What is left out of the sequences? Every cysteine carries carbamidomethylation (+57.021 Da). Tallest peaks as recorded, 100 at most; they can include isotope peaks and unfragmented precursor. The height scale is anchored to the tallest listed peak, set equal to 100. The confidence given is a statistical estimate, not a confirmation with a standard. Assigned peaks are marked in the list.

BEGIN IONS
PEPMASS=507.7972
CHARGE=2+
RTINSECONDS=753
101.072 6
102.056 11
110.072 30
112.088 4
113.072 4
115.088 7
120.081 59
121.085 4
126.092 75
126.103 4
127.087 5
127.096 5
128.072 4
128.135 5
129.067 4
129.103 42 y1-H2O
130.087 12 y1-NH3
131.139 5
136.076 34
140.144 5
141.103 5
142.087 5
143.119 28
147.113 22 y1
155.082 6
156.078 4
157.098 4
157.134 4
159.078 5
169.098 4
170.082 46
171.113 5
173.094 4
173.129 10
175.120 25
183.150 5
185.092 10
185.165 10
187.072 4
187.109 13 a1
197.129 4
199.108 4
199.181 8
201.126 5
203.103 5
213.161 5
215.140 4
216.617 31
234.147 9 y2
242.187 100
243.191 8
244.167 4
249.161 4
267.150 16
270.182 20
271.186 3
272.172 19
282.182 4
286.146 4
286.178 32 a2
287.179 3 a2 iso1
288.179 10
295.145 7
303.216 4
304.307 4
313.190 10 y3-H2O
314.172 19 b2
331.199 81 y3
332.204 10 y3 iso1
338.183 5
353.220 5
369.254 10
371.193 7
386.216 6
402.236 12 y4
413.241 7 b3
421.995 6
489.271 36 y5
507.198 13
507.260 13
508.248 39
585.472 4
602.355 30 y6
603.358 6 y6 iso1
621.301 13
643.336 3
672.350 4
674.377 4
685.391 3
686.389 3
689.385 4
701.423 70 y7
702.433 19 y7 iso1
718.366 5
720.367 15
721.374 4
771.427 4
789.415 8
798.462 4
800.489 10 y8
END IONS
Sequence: K[+86.0004]VVISAPSK, probability 99%
PTMs: malonylation on K1; Formula: C45H79N11O15; Theoretical neutral mass: 1013.5757 Da; Precursor error: +4.1 ppm; Matched intensity: 33%; Bond coverage: 8 of 8; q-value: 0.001; Order not shown by the fragments: none

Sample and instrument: The sample material stems from Zea mays. The sample: strain: Qingnong-11; material: young leaves; time: four-leaf stage; setting: greenhouse, 25 °C; extract: anti-malonyllysine antibody enrichment of tryptic peptides. Proteins were digested with trypsin. Spectra were recorded on Q Exactive Plus using HCD fragmentation.